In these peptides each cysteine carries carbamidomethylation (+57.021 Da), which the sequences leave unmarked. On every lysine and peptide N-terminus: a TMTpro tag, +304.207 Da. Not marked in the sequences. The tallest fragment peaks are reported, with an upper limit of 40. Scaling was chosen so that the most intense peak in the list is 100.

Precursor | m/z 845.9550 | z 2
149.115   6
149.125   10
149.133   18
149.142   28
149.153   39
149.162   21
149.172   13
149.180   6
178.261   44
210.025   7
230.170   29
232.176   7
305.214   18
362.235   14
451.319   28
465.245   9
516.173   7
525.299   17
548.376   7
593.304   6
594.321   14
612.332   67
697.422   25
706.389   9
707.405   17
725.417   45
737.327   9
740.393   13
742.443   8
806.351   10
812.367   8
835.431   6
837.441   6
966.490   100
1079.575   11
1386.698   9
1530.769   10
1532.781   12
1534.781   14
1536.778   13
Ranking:
#1 CQLENGSFK: confident
Monoisotopic mass: 1689.9005 Da | Precursor error: -3.0 ppm | Intensity explained: 18% | Cleavages seen: 6 of 8 | Protein match: Complement C5 (C5, P06684) | Position in protein: 1115-1123 | Species: Mus musculus | Order taken from the database: G6-F8
Assignments: cleaved tag at 305.214 | y1 at 451.319 | b1 at 465.245 | b2 at 593.304 | b3 at 706.389 | y4-NH3 at 725.417 | y4 at 742.443 | b4 at 835.431 | precursor-NH3++ at 837.441

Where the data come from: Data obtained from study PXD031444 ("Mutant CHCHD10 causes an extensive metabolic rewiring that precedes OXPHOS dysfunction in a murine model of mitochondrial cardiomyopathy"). This sample is of Mus musculus origin. Experimental condition: material: heart. Enzyme: trypsin. Data were collected with HCD fragmentation on Orbitrap Fusion Lumos.